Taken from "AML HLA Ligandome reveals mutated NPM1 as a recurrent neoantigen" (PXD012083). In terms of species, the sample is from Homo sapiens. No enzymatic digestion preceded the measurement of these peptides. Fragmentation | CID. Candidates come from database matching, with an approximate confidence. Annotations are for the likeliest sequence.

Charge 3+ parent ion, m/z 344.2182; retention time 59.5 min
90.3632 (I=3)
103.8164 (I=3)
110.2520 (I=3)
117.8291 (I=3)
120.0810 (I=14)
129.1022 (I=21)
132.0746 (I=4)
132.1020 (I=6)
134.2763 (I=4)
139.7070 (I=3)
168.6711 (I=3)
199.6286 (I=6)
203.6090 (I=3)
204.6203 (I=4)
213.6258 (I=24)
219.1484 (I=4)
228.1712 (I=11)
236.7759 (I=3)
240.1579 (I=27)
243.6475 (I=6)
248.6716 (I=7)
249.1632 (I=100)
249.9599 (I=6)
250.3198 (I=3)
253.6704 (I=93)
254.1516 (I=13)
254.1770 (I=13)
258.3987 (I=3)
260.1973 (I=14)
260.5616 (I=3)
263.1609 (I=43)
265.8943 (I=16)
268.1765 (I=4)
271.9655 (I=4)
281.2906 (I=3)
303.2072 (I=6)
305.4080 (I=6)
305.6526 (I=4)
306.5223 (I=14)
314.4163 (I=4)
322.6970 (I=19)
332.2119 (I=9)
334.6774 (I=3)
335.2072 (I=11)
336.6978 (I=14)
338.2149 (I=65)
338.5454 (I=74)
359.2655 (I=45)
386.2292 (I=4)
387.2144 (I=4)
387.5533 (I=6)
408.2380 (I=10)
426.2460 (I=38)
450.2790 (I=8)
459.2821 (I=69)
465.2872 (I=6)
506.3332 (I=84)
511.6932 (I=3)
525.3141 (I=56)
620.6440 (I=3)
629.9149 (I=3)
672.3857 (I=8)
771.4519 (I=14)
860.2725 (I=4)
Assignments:
253.6704 → y4^2+
506.3332 → y4
338.5454 → prec-NH3^3+
338.2149 → prec-H2O^3+
525.3141 → b5
263.1609 → b5^2+
771.4519 → b7
120.0810 → Imm-F
260.1973 → y2
254.1516 → b3-H2O
450.2790 → b8^2+
132.1020 → y1
386.2292 → b7^2+
Likeliest peptide: ASLPRVFKL - toss-up